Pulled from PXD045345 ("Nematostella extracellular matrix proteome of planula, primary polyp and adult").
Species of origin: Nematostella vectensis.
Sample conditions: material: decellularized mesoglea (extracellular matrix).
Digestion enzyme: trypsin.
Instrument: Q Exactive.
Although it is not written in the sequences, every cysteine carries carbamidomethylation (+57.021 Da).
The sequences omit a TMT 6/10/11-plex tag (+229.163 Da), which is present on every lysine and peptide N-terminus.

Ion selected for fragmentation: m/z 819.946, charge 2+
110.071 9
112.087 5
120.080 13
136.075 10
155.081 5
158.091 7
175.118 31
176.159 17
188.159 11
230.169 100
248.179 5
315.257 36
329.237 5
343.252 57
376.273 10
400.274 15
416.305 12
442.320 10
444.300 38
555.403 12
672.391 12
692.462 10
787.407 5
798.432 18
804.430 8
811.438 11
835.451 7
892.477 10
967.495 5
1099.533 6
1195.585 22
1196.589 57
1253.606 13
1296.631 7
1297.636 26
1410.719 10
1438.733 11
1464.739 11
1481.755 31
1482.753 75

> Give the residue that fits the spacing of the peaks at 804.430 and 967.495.
The gap comes to 163.065. The residue that fits is tyrosine (Y), residue mass 163.063.

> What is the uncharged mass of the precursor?
First m/z − 1.00728, then × 2: 1637.877 Da.

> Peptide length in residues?
Residue count: 13.

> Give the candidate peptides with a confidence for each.
LTPMYGPGFTGLR
Confidence: near certain

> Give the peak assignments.
112.087 (imm. R-NH3); 120.080 (imm. F); 136.075 (imm. Y); 158.091 (y_1-NH3+); 175.118 (y_1+); 230.169 (whole tag); 315.257 (a_1+); 343.252 (b_1+); 416.305 (a_2+); 444.300 (b_2+); 672.391 (b_4+); 787.407 (y_8-NH3+); 804.430 (y_8+); 835.451 (b_5+); 892.477 (b_6+); 967.495 (y_9+); 1195.585 (y_11+); 1296.631 (y_12+)

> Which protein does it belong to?
Ubiquitin carboxyl-terminal hydrolase (NEMVEDRAFT_v1g78936, A7REZ3), residues 291 to 303.

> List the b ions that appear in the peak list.
b1, b2, b4, b5 and b6.

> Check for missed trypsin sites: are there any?
None.